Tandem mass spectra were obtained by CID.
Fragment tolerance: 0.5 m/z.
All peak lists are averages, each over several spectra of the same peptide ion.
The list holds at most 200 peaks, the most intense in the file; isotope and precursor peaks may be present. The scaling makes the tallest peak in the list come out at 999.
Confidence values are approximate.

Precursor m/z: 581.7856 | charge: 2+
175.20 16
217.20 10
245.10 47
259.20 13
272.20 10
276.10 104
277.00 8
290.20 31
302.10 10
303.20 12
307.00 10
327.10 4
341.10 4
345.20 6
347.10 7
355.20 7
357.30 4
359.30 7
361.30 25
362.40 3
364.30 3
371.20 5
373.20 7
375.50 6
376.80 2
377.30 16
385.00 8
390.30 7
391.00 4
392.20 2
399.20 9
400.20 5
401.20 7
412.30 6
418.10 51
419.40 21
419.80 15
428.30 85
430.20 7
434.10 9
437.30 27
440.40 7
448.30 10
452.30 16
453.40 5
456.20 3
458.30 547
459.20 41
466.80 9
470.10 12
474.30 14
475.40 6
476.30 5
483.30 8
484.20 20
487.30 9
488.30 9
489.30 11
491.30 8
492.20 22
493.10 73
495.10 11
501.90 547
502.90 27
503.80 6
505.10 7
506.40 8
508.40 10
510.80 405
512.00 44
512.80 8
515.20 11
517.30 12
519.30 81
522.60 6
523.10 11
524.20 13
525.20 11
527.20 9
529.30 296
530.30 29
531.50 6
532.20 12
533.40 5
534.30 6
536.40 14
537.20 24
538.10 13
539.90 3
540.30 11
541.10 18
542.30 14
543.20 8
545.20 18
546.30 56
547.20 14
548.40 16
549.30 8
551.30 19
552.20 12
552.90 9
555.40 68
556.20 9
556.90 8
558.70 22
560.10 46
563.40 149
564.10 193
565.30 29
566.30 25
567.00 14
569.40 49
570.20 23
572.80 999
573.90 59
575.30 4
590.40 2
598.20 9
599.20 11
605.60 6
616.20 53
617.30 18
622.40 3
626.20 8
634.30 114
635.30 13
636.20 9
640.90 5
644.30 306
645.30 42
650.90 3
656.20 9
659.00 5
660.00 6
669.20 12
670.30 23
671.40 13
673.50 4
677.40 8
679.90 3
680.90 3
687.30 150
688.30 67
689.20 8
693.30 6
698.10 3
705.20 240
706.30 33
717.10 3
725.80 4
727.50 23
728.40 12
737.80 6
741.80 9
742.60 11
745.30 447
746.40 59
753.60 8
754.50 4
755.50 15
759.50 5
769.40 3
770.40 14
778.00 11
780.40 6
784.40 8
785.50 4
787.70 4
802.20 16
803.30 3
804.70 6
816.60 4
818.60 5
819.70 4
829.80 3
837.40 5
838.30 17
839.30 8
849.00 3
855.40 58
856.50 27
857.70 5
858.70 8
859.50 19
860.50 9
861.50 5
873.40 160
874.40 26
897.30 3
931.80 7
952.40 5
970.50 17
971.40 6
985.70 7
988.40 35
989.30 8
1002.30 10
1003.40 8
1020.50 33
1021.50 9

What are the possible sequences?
{"AAFQTDAPWR": "confident"}

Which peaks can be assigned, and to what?
290.20: b_3 | 361.30: y_2 | 362.40: y_2 iso1 | 418.10: b_4 | 428.30: y_7-H2O(2+) | 437.30: y_7(2+) | 458.30: y_3 | 459.20: y_3 iso1 | 501.90: y_8-H2O(2+) | 510.80: y_8(2+) | 519.30: b_5 | 529.30: y_4 | 530.30: y_4 iso1 | 546.30: y_9(2+) | 572.80: parent-H2O(2+) | 616.20: b_6-H2O | 617.30: b_6-H2O iso1 | 634.30: b_6 | 635.30: b_6 iso1 | 644.30: y_5 | 645.30: y_5 iso1 | 687.30: b_7-H2O | 705.20: b_7 | 706.30: b_7 iso1 | 745.30: y_6 | 746.40: y_6 iso1 | 855.40: y_7-H2O | 856.50: y_7-H2O iso1 | 873.40: y_7 | 874.40: y_7 iso1 | 988.40: b_9 | 989.30: b_9 iso1 | 1020.50: y_8 | 1021.50: y_8 iso1

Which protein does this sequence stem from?
Putative aldehyde dehydrogenase-like protein C9E9.09c (SPAC9E9.09c, O14293), residues 71 to 80.

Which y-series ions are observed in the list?
y2, y3, y4, y5, y6, y7, y8 and y9.

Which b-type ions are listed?
b3, b4, b5, b6, b7 and b9.